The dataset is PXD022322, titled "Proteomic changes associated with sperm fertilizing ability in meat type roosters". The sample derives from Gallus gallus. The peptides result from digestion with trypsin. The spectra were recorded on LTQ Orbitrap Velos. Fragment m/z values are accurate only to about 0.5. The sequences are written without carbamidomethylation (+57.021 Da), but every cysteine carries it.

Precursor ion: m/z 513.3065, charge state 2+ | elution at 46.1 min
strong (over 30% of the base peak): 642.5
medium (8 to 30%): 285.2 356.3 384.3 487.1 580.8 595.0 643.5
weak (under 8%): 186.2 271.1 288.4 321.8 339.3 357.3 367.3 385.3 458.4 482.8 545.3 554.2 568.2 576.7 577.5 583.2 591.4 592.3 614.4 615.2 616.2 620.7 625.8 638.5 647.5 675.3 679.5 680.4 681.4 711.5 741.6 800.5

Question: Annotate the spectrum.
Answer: 642.5 y6, 356.3 a4, 384.3 b4, 643.5 y6 M+1, 285.2 b3, 741.6 y7, 545.3 y5, 288.4 y2, 271.1 y2-NH3, 385.3 b4 M+1

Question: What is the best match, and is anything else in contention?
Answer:
- LGNVPSGILR [very strong, 99%]

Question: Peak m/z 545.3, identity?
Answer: The ion y5 gives the peak at m/z 545.3; it corresponds to the last 5 residues (SGILR), charge 1+.

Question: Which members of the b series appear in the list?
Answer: b3 and b4.

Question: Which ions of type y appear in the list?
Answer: y2, y5, y6 and y7.